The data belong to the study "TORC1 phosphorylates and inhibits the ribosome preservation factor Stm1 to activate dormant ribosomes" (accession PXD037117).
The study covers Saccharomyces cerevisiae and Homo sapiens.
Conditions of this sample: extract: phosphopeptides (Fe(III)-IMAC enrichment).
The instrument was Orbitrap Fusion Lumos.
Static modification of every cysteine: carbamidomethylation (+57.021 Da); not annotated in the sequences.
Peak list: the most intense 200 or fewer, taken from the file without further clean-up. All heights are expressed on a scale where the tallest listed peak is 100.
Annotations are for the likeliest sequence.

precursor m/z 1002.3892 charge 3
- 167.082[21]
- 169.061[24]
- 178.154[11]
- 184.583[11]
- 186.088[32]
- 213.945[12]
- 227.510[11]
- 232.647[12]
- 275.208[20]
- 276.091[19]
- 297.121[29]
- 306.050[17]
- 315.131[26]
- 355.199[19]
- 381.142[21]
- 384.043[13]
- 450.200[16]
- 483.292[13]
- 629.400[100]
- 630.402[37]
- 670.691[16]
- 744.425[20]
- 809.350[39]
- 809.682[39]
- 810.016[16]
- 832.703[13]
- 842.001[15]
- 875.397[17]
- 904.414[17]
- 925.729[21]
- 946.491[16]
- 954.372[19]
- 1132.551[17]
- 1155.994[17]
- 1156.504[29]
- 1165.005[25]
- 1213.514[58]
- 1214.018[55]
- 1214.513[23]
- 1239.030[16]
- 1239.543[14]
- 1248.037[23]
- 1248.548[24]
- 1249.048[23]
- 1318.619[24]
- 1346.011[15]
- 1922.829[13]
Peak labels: none made
Sequence: none found
Precursor neutral mass: 3004.146 Da